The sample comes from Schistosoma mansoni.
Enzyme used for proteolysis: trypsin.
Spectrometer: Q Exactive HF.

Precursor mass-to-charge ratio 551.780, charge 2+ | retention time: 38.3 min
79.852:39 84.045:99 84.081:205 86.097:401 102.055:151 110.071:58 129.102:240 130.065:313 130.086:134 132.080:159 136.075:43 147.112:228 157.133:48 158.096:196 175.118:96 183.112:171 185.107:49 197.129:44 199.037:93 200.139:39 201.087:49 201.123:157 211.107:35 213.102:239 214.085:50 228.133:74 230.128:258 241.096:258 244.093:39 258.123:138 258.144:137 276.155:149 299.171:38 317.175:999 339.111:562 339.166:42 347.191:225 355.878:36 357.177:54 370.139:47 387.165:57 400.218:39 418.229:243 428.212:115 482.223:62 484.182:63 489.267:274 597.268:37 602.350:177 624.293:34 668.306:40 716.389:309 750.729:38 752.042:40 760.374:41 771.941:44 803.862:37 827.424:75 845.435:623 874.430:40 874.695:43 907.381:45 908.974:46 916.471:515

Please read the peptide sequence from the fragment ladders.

A neutral mass of 1101.545 Da follows from the precursor at m/z 551.780 with charge 2+.

Here is the y series, read from the C-terminus and starting from water plus a proton (19.018):
y1 147.112: +128.094 = K
y2 276.155: +129.043 = E
y3 347.191: +71.036 = A
y4 418.229: +71.038 = A
y5 489.267: +71.038 = A
y6 602.350: +113.083 = L/I
y7 716.389: +114.039 = N
y8 845.435: +129.046 = E
y9 916.471: +71.036 = A
End of the y ladder to MH+: 186.08 = W

From the N-terminus, the b series, with one proton (1.007) as its origin:
b2 258.123: +257.116 = a gap that fits A + W, or E + Q (order open)
b3 387.165: +129.042 = E

The matched sequence, WAENLAAAEK, has a theoretical mass of 1101.545 Da. Caveat: nothing in these steps tells L from I.

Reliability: near certain
Fragment assignments:
immonium E-H2O	84.045
immonium K-NH3	84.081
immonium L/I	86.097
immonium E	102.055
y1-H2O	129.102
y1-NH3	130.086
y1	147.112
internal-NL-CO	200.139
internal-AE	201.087
internal-NL	228.133
a2	230.128
internal-EN	244.093
b2	258.123
y2-H2O	258.144
y2	276.155
internal-NLA	299.171
internal-ENL-H2O	339.166
y3	347.191
internal-ENL	357.177
b3	387.165
y4-H2O	400.218
y4	418.229
internal-AENL	428.212
b4-NH3	484.182
y5	489.267
b5-NH3	597.268
y6	602.350
b6-NH3	668.306
y7	716.389
y8-H2O	827.424
y8	845.435
y9	916.471